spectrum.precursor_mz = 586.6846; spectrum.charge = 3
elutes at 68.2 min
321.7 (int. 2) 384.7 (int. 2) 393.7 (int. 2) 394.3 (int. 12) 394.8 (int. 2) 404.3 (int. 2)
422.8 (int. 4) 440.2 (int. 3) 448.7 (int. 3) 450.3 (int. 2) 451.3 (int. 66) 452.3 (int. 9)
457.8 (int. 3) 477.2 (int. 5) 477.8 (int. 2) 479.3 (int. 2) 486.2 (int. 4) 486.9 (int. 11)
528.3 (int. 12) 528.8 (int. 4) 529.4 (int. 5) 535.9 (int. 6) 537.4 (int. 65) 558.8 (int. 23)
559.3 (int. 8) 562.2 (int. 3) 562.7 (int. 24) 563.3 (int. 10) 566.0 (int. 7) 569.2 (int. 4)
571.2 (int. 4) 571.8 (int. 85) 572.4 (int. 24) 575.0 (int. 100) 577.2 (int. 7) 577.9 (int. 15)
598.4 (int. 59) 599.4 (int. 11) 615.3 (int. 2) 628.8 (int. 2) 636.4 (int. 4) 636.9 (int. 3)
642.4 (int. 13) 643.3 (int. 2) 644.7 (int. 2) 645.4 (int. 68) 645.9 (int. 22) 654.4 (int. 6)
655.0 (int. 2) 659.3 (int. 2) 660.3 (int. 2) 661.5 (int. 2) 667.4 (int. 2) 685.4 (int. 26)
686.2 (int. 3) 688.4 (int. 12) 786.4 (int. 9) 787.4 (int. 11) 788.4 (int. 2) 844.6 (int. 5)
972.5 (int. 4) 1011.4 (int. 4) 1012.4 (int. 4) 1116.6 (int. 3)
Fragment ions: [(451.3, "y_1"), (598.4, "y_2"), (685.4, "y_3"), (786.4, "y_4"), (457.8, "y_5++"), (486.2, "y_6++"), (535.9, "y_7++"), (642.4, "y_9++"), (404.3, "b_1"), (688.4, "b_4"), (787.4, "b_5"), (394.3, "b_5++"), (844.6, "b_6"), (422.8, "b_6++"), (972.5, "b_7"), (486.9, "b_7++"), (537.4, "b_8++"), (654.4, "b_10++"), (528.3, "b_8-H2O++"), (571.8, "b_9-H2O++"), (645.4, "b_10-H2O++"), (452.3, "y_1 M+1"), (599.4, "y_2 M+1"), (788.4, "b_5 M+1")]
Peptide candidates:
1. [TMTpro]-VAVNVGQTSFK[TMTpro], 0.99
Mods: a TMTpro tag on the N-terminus and a TMTpro tag on K11; Formula: C67[13C]14H134N16[15N]4O22; Precursor mass error: -0.7 ppm; Backbone bonds with an ion: 9 of 10; Cleavage: one end was not made by the enzyme; Order not fixed by the main ion series: V3-N4

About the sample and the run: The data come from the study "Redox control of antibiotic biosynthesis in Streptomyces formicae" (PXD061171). Species: Streptomyces formicae. Sample details: material: whole-cell biomass; medium: SFM agar; time: 5 days growth. Cleaved with trypsin. Spectra from Orbitrap Eclipse, fragmentation method CID. The fragment scans are low resolution (about ±0.5 m/z).